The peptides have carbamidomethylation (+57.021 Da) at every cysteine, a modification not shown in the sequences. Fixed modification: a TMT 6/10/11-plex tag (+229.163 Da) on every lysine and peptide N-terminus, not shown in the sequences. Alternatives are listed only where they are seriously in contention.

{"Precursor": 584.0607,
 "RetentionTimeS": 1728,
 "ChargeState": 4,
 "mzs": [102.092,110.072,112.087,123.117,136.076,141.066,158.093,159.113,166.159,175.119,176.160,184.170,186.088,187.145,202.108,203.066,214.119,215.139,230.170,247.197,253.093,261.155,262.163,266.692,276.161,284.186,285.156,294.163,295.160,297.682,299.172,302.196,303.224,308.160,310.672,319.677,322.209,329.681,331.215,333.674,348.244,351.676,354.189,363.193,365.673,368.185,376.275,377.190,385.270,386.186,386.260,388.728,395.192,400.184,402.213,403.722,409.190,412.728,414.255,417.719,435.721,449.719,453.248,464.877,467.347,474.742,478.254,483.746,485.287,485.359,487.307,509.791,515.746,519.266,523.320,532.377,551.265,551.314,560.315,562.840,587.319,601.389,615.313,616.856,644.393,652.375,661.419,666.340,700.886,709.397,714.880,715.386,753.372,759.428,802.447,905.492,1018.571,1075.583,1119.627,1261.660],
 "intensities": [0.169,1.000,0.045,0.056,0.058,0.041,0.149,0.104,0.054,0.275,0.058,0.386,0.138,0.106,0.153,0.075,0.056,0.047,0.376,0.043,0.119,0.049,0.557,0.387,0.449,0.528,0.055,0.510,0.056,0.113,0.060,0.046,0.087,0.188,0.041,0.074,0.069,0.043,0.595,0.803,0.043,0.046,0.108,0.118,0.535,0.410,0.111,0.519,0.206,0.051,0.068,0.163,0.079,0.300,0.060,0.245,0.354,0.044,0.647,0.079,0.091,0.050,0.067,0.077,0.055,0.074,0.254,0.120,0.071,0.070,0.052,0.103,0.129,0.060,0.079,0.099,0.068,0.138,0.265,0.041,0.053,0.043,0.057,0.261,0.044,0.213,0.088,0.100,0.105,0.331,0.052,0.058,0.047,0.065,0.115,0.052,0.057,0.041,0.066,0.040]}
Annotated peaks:
175.119  y1 +R
532.377  y2 +K
266.692  y2^2+
661.419  y3 +E
388.728  y4^2+ +D
905.492  y5 +E
453.248  y5^2+
1018.571  y6 +L
509.791  y6^2+
1119.627  y7 +T
560.315  y7^2+
616.856  y8^2+ +L
652.375  y9^2+ +A
709.397  y10^2+ +N
802.447  y12^2+ +SV
331.215  b1 +T
478.254  b2 +M[+15.9949]
615.313  b3 +H
308.160  b3^2+
365.673  b4^2+ +D
409.190  b5^2+ +S
515.746  b7^2+ +VN
551.265  b8^2+ +A
158.093  y1-NH3
644.393  y3-NH3
322.209  y3-H2O^2+
551.314  y7-H2O^2+
700.886  y10-NH3^2+
414.255  b2-CH4SO
666.340  b4-CH4SO
753.372  b5-CH4SO
400.184  b5-H2O^2+
449.719  b6-H2O^2+
303.224  a1
587.319  a3
186.088  int NA
187.145  int LT-CO
203.066  int DS
214.119  int VN
215.139  int LT
253.093  int HD
285.156  int VNA
299.172  int NAL
487.307  int EK
110.072  Imm-H
112.087  Imm-R-NH3
230.170  whole tag
Suggested sequence: TM[+15.9949]HDSVNALTLEDEKR [confident, 99%]
Monoisotopic mass: 2332.2099 Da
Error: +1.6 ppm
Intensity explained: 53%
From protein: VPS35 endosomal protein-sorting factor-like (Vps35l, Q8BWQ6)
Protein positions: 616-631
Organism: Mus musculus

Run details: Biological source: Mus musculus. Proteolysis: trypsin. Instrument used: Q Exactive. Fragmentation used: HCD.